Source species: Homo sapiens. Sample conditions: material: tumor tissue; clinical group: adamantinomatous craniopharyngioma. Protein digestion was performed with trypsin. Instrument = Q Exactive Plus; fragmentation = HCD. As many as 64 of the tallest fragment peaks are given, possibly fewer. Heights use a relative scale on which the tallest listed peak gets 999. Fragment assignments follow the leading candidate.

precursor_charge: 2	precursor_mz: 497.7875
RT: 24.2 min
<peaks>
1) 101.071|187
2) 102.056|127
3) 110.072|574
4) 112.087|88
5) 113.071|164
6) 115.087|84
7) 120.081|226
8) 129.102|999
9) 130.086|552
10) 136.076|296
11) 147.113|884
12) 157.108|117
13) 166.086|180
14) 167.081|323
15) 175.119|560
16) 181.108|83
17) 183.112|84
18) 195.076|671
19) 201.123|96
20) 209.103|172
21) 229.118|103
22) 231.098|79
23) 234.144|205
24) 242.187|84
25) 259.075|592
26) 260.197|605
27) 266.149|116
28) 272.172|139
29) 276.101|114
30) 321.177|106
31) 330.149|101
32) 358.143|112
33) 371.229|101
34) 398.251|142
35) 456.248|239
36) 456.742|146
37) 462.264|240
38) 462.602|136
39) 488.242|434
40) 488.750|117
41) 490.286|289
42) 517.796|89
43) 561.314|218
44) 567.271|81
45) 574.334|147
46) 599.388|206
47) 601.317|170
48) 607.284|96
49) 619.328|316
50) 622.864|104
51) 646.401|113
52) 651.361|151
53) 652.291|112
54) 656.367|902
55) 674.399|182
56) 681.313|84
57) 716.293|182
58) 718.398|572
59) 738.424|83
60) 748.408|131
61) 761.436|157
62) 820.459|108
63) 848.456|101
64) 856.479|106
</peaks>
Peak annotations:
mz,ion
147.113,y1
234.144,y2
321.177,y3
398.251,b3
561.314,b4
674.399,b5
761.436,b6
848.456,b7
129.102,y1-H2O
130.086,y1-NH3
820.459,y7-H2O
646.401,a5
101.071,immonium Q
112.087,immonium R-NH3
136.076,immonium Y
Putative peptide: RLQYLSSK
Reliability: confident, 98%
Modified residues: none
Error: -0.3 ppm
Intensity explained: 29%
From protein: AMP deaminase 2 (AMPD2, Q01433)
Residues: 324-331
Organism: Homo sapiens
Measured neutral mass: 993.560 Da
Stretches of unproven order: R1-Q3